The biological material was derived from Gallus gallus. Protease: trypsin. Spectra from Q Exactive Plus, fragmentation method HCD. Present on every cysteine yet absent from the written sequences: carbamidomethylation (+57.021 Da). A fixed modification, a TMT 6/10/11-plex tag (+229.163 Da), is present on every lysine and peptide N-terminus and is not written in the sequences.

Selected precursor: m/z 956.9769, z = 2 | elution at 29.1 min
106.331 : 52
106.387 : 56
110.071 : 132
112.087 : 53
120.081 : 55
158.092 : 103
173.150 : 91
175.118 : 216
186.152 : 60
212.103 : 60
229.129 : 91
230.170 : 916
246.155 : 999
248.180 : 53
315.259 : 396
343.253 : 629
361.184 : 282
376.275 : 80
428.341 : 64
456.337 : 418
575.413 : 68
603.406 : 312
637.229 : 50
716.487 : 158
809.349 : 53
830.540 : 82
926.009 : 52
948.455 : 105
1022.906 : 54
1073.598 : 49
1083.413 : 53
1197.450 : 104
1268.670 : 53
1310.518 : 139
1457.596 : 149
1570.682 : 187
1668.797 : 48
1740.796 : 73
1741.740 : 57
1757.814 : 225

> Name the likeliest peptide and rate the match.
- ILFINNCTMTDDAR	0.99

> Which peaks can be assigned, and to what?
246.155	y2
230.170	cleaved tag
343.253	b1
456.337	b2
315.259	a1
603.406	b3
361.184	y3
175.118	y1
1570.682	y13
716.487	b4
1457.596	y12
948.455	parent-NH3²⁺
1197.450	y10
158.092	y1-NH3
229.129	y2-NH3
830.540	b5
575.413	a3
428.341	a2
120.081	immonium F
1083.413	y9
112.087	immonium R-NH3
809.349	y7

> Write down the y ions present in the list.
y1, y2, y3, y7, y9, y10, y12 and y13.

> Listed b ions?
b1, b2, b3, b4 and b5.

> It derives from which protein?
Myosin binding protein C1 (A0A8V0YA44), residues 329 to 342; number of other genes with the same peptide: 7.